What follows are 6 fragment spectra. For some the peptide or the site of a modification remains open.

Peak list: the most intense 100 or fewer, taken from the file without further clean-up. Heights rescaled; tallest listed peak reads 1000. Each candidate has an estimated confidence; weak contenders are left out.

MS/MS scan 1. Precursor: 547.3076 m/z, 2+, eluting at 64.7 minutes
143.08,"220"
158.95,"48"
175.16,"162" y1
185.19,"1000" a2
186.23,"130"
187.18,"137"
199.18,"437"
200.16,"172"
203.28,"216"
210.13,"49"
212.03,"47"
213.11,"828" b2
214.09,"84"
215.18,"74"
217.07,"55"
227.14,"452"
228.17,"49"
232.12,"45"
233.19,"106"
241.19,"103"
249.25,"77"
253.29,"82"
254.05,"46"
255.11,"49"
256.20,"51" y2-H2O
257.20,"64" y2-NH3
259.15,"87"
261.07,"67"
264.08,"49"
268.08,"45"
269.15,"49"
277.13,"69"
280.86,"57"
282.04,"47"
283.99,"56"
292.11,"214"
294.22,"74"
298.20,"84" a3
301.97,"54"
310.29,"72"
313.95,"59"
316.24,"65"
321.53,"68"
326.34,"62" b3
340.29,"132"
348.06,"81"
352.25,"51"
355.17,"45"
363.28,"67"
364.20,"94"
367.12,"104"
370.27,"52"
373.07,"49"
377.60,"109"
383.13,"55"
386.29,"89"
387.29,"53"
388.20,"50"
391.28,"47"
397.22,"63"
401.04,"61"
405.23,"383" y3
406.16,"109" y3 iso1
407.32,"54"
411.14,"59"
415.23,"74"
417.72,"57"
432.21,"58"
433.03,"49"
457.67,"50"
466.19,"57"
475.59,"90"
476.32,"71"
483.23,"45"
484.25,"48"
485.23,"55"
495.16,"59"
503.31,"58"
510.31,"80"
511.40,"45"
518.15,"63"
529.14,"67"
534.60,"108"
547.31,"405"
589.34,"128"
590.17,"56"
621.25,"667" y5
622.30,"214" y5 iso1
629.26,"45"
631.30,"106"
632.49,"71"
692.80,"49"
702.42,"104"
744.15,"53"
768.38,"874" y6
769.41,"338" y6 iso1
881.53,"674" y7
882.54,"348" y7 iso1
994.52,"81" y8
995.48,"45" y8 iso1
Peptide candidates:
* VLIFSQ(deam)MVR (0.99)
Neutral mass: 1092.601 Da | Residues whose order the peaks leave open: S5-Q6, M7-V8

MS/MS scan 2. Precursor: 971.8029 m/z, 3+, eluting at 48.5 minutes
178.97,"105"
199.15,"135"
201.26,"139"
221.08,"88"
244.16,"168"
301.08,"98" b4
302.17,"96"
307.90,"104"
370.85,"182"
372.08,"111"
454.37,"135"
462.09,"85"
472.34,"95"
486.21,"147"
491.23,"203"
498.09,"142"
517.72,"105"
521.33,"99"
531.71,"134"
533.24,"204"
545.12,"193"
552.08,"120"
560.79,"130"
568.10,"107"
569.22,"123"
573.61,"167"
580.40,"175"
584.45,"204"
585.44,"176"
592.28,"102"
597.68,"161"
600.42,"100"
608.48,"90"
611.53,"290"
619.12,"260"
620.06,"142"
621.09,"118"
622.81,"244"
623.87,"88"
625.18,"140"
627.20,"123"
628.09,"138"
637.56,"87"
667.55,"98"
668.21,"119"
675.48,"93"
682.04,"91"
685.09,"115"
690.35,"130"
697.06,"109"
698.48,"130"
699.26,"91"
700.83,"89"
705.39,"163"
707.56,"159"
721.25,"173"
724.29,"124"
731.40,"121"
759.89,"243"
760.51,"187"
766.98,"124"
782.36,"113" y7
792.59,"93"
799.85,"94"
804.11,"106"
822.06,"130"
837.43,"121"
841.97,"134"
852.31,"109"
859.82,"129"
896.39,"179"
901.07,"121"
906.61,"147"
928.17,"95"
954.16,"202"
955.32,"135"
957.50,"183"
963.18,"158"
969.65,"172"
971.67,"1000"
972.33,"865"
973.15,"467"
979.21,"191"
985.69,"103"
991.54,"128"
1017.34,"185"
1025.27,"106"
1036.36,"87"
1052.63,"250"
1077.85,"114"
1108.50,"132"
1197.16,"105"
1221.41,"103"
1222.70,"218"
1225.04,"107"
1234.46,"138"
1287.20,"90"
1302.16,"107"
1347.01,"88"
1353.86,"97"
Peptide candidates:
* GGGEAAQSPGPLPQSKPDGGETLYVTADLT (0.50)
* other (0.50)
Neutral mass: 2912.387 Da

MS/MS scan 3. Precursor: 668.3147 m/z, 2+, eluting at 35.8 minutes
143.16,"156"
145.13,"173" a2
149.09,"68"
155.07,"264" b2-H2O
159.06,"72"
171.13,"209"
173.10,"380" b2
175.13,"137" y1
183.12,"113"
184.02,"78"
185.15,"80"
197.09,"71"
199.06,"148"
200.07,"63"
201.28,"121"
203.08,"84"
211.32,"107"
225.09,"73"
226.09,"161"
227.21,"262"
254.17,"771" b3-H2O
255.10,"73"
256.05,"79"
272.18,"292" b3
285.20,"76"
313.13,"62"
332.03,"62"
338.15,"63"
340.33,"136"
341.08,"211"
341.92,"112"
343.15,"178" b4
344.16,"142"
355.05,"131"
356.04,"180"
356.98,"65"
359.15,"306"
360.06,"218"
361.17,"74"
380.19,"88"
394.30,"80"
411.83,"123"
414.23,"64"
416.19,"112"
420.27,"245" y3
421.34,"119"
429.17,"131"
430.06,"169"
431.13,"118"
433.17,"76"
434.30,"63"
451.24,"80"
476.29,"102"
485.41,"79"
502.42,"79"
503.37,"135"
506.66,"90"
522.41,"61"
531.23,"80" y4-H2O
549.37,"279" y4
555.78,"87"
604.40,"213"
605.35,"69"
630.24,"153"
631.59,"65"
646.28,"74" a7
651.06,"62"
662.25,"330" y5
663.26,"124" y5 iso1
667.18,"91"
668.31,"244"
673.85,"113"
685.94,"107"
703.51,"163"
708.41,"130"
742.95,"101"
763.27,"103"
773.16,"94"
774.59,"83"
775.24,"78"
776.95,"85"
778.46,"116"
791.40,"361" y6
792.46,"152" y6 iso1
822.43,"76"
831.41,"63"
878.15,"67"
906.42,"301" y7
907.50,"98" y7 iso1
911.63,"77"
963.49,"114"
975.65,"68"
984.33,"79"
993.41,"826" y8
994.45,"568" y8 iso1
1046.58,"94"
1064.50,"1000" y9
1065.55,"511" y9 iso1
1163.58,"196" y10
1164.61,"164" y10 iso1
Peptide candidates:
* ATVASDQ(deam)IEMNR (0.95)
Protein's organism: Homo sapiens | Neutral mass: 1334.615 Da | Residues whose order the peaks leave open: A1-T2, M10-N11

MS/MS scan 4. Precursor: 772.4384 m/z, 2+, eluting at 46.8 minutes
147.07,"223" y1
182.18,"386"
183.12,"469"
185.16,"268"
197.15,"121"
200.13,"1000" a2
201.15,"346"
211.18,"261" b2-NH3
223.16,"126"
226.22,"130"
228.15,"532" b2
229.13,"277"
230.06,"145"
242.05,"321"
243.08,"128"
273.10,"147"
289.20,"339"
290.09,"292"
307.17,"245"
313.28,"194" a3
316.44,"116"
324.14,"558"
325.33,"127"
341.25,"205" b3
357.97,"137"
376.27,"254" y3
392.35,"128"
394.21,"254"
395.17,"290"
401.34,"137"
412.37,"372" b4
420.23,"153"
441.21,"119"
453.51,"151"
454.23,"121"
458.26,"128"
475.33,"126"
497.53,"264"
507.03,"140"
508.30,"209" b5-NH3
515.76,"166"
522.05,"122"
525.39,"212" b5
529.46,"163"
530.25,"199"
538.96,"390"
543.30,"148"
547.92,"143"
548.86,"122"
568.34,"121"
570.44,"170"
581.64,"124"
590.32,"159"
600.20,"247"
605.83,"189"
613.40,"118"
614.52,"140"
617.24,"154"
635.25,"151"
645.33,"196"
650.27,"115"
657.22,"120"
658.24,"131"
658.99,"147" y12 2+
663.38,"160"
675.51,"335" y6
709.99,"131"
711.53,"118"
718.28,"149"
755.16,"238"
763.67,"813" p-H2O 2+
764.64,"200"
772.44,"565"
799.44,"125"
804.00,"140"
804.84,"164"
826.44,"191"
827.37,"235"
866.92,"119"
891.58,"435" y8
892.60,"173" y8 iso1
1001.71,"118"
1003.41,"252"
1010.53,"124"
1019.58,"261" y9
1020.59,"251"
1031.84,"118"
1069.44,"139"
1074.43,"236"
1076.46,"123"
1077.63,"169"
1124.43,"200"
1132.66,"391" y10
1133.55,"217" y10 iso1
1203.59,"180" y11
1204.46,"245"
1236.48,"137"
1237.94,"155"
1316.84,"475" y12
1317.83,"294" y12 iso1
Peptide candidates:
* QVLALQSQ(deam)LADTKK (0.95)
Protein's organism: Homo sapiens | Neutral mass: 1542.862 Da | Residues whose order the peaks leave open: Q1-V2, S7-Q8, L9-D11, T12-K13

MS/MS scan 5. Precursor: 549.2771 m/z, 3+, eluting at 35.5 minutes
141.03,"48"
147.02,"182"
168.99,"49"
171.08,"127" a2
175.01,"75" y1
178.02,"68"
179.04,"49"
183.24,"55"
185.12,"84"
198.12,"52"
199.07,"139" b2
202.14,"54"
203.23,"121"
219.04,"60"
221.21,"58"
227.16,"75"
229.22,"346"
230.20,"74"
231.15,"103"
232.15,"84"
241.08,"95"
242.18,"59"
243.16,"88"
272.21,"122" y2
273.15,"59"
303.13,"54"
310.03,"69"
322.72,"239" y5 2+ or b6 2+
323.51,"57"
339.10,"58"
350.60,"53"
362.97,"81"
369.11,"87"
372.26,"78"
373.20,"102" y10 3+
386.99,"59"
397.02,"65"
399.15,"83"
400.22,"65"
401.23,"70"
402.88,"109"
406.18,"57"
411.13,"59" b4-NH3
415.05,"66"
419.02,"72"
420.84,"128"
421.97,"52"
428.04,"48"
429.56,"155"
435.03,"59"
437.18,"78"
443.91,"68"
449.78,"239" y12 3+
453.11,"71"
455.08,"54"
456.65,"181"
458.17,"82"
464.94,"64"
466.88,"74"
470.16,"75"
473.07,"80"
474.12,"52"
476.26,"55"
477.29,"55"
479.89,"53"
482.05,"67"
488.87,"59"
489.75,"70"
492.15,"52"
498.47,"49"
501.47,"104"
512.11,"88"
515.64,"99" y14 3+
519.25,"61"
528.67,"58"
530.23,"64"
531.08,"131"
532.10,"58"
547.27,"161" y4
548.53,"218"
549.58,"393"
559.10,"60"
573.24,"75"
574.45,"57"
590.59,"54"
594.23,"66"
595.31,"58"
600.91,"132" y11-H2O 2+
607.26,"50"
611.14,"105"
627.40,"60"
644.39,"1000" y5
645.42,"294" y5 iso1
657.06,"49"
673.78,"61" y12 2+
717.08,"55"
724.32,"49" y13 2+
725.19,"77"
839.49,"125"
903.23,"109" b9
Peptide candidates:
* TPTQTN(deam)GSN(deam)VPFKPR (0.60)
* TPTQ(deam)TN(deam)GSNVPFKPR (0.25)
* TPTQ(deam)TNGSN(deam)VPFKPR (0.10)
Protein's organism: Homo sapiens | Neutral mass: 1644.809 Da

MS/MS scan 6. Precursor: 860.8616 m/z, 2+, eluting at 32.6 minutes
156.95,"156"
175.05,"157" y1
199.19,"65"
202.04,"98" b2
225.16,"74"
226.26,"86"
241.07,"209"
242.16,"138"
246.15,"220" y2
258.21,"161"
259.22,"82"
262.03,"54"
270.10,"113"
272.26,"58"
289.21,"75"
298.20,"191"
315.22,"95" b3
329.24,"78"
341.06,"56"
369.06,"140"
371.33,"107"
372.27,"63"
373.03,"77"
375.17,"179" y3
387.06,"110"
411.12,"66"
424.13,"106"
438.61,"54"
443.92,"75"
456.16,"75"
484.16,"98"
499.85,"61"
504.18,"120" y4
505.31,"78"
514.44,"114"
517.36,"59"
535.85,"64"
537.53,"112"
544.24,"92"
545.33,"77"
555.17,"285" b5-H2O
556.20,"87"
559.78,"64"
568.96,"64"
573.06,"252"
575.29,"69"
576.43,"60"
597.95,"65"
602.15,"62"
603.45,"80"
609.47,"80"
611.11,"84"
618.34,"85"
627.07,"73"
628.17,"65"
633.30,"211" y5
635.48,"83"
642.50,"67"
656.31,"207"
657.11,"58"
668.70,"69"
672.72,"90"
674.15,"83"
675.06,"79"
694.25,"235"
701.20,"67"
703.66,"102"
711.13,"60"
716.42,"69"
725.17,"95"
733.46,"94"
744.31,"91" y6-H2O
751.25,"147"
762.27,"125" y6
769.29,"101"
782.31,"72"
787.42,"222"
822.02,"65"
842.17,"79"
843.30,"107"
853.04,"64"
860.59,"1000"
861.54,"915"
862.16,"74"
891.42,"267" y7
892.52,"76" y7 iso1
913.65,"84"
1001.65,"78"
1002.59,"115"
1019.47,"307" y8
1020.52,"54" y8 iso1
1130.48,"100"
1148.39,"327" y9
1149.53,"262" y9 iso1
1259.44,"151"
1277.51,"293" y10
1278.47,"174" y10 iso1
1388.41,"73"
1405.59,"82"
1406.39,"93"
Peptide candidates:
* NSLQ(deam)EQ(deam)QEEEEEAR (0.55)
* NSLQ(deam)EQQ(deam)EEEEEAR (0.25)
* N(deam)SLQEQ(deam)QEEEEEAR (0.05)
Protein's organism: Homo sapiens | Neutral mass: 1719.709 Da

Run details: Biological source: Homo sapiens. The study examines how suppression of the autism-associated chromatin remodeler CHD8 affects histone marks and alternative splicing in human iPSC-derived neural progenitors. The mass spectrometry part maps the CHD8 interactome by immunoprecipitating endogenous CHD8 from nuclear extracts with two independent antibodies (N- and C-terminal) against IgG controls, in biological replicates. Experimental condition: strain: iPSC-derived neural progenitor line GM8330-8; material: nuclear fraction; treatment: CHD8 immunoprecipitation (antibody NB100-60418, C-terminal); extract: co-immunoprecipitate, in-gel trypsin digest. Protease: trypsin. Fragmentation was carried out by HCD, with Orbitrap Fusion as the instrument. Fragment m/z values are accurate only to about 0.5.